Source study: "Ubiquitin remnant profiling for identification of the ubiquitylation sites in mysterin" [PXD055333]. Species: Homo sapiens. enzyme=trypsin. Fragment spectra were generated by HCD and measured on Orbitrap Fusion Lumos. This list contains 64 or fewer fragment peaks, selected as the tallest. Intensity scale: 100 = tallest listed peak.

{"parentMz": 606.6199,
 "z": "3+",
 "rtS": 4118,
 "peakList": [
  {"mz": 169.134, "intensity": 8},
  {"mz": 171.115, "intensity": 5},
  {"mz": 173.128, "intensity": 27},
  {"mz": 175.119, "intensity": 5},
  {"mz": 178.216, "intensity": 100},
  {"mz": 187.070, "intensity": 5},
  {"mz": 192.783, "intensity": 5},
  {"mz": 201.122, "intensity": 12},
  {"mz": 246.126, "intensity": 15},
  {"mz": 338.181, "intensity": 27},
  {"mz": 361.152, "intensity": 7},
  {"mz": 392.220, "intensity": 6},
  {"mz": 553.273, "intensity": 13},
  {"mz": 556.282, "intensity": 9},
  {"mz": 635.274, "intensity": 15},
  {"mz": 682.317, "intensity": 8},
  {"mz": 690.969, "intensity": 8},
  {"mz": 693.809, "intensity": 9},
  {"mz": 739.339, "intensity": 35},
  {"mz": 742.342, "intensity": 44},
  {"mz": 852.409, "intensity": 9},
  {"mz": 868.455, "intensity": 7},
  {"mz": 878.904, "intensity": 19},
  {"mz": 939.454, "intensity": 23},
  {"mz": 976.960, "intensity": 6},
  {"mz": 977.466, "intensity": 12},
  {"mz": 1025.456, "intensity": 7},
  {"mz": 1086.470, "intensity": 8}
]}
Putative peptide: YK[GG]DNPFSLGESFGSR
ID confidence: 99%
Formula: C80H116N22O27; Calculated mass: 1816.8380 Da; Mass error: -0.1 ppm; Cleavages seen: 6 of 14; Neutral mass: 1816.838 Da
Ions assigned:
| m/z | ion |
|---|---|
| 175.119 | y1 |
| 553.273 | y5 |
| 635.274 | b4 |
| 682.317 | y6 |
| 739.339 | y7 |
| 939.454 | y9 |